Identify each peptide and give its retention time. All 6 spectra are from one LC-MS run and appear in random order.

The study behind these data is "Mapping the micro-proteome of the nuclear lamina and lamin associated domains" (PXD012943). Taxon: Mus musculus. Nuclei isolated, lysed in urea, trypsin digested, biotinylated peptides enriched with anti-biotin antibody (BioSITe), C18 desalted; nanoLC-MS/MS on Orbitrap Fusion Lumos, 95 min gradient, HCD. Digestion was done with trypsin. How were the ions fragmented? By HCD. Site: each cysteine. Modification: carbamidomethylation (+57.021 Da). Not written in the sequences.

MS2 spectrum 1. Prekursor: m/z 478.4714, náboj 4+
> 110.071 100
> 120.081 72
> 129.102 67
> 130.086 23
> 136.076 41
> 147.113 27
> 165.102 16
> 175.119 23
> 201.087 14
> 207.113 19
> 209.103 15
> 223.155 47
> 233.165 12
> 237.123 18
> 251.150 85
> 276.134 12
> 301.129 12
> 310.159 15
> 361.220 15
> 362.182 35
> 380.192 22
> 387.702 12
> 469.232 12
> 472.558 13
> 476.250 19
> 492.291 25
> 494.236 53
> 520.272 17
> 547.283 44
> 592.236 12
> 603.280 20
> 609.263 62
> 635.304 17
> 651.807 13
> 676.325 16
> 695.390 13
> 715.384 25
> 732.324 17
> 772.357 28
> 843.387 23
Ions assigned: 147.113 -> y1; 520.272 -> y5; 635.304 -> y6; 772.357 -> y7; 843.387 -> y8; 603.280 -> y11²⁺; 651.807 -> y12²⁺; 251.150 -> b2; 380.192 -> b3; 494.236 -> b4; 609.263 -> b5; 129.102 -> y1-H2O; 130.086 -> y1-NH3; 362.182 -> b3-H2O; 592.236 -> b5-NH3; 223.155 -> a2; 209.103 -> int(AH); 276.134 -> int(FQ); 110.071 -> immonium H; 120.081 -> immonium F
What it could be: {"HLENDPSFQAHDTSGQK": 0.99}
Eluted at 35.8 min

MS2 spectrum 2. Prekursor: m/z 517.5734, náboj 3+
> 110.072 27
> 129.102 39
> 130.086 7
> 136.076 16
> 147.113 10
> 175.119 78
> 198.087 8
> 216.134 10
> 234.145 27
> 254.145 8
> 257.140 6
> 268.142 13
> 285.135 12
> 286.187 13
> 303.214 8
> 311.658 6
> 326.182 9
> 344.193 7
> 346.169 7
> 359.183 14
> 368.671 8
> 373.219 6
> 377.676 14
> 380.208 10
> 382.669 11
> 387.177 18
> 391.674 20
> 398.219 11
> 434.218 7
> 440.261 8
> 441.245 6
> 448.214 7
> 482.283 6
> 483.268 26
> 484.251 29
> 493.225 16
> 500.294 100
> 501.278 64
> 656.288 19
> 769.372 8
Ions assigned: 147.113 -> y1; 234.145 -> y2; 493.225 -> y5; 656.288 -> y6; 769.372 -> y7; 285.135 -> b2; 398.219 -> b3; 268.142 -> b4²⁺; 311.658 -> b5²⁺; 391.674 -> b6²⁺; 448.214 -> b7²⁺; 129.102 -> y1-H2O; 130.086 -> y1-NH3; 216.134 -> y2-H2O; 380.208 -> b3-H2O; 382.669 -> b6-H2O²⁺; 257.140 -> a2; 110.072 -> immonium H; 136.076 -> immonium Y
What it could be: {"HFIHSCLYGSDSK": 0.99}
Eluted at 44.9 min

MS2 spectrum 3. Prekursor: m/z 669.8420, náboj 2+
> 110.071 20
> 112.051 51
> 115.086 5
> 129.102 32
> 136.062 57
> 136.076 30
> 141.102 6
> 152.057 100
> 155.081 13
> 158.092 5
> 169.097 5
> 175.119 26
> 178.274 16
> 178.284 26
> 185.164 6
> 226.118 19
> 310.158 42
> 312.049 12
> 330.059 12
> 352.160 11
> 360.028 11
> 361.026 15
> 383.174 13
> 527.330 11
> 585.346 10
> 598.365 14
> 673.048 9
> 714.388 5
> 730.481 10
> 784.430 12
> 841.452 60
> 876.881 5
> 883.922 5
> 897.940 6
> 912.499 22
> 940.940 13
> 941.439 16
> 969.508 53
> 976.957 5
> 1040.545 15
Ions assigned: 175.119 -> y1; 527.330 -> y5; 598.365 -> y6; 784.430 -> y8; 841.452 -> y9; 969.508 -> y11; 1040.545 -> y12; 158.092 -> y1-NH3; 352.160 -> b5-H2O; 226.118 -> int(GPA)
What it could be: {"GSGPAGAGGEAPAALR": 0.99}
Eluted at 48.6 min

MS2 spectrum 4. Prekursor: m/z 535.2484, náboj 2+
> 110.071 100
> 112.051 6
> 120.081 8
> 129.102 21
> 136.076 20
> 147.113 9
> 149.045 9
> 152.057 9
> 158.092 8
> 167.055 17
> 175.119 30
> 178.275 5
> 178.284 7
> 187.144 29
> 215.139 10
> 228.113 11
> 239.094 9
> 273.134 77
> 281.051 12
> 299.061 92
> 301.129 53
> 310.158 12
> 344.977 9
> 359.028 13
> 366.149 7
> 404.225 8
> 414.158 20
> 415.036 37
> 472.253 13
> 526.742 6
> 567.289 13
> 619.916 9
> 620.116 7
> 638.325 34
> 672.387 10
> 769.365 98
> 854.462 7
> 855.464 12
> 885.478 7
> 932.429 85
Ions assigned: 175.119 -> y1; 404.225 -> y4; 567.289 -> y5; 638.325 -> y6; 769.365 -> y7; 932.429 -> y8; 301.129 -> b2; 158.092 -> y1-NH3; 414.158 -> b3-H2O; 273.134 -> a2; 366.149 -> int(YMA); 110.071 -> immonium H; 136.076 -> immonium Y
What it could be: {"HYMAYAASR": 0.99}
Eluted at 37.1 min

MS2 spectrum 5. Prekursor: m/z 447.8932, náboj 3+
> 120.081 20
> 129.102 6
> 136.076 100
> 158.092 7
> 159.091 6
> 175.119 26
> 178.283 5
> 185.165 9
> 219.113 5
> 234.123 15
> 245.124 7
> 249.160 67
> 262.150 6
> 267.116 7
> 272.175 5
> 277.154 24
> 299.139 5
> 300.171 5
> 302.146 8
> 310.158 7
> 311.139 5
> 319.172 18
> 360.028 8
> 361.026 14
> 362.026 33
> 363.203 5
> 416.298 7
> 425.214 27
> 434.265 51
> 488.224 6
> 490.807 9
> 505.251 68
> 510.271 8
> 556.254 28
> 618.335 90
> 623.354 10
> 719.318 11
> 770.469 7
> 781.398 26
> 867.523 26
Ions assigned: 175.119 -> y1; 262.150 -> y2; 425.214 -> y3; 556.254 -> y4; 719.318 -> y5; 363.203 -> b3; 510.271 -> b4; 623.354 -> b5; 158.092 -> y1-NH3; 245.124 -> y2-NH3; 120.081 -> immonium F; 136.076 -> immonium Y
What it could be: {"KAYFLYMYSR": 0.99}
Probably co-isolated: LYIWSGR (2+, m/z 447.75): 277.154 -> b2; 319.172 -> y3; 505.251 -> y4; 618.335 -> y5; 781.398 -> y6
Eluted at 71.0 min

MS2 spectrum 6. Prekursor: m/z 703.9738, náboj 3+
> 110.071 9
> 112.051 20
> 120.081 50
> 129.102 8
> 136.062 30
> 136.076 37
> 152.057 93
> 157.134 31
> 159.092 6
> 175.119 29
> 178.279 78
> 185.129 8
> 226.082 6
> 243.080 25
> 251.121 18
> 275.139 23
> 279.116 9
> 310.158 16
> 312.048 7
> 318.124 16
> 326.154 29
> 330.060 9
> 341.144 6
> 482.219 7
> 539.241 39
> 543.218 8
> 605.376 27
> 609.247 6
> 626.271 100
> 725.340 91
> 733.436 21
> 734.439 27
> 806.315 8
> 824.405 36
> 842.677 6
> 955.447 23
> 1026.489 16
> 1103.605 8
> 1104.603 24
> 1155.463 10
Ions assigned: 175.119 -> y1; 482.219 -> y3; 539.241 -> y4; 626.271 -> y5; 725.340 -> y6; 824.405 -> y7; 955.447 -> y8; 1026.489 -> y9; 279.116 -> b2; 1155.463 -> b10; 318.124 -> y2-NH3; 609.247 -> y5-NH3; 251.121 -> a2; 341.144 -> int(PNE); 120.081 -> immonium F
What it could be: {"MFFTCGPNEAMVVSGFCR": 0.99}
Eluted at 98.2 min